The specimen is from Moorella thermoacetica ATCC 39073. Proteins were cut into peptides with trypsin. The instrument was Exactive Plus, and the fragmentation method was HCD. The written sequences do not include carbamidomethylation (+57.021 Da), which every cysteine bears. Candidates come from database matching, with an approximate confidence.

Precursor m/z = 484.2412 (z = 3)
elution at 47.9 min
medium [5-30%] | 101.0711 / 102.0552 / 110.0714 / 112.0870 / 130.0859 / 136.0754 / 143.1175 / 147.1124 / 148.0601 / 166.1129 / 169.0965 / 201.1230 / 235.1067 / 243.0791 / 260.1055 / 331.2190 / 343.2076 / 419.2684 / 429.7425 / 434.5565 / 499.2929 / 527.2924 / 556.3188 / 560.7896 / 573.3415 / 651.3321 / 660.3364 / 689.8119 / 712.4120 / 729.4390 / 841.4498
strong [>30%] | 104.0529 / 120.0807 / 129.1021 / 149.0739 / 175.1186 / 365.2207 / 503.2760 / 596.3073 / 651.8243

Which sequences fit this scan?
MQADFEGVLERR [0.99]

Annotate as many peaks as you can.
101.07 immonium Q | 102.06 immonium E | 104.05 immonium M | 112.09 immonium R-NH3 | 120.08 immonium F | 166.11 y2++ | 175.12 y1 | 243.08 b2-NH3 | 260.11 b2 | 331.22 y2 | 365.22 y6++ | 429.74 y7++ | 503.28 y8++ | 556.32 y4-NH3 | 560.79 y9++ | 573.34 y4 | 596.31 y10++ | 651.33 y11-H2O++ | 651.82 y11-NH3++ | 660.34 y11++ | 712.41 y6-NH3 | 729.44 y6 | 841.45 y7-NH3

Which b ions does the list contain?
b2.

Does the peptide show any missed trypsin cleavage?
Total missed: 1 (after R11).

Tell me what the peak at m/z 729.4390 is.
For m/z 729.4390, the assignment is y6: the last 6 residues (GVLERR), charge 1+.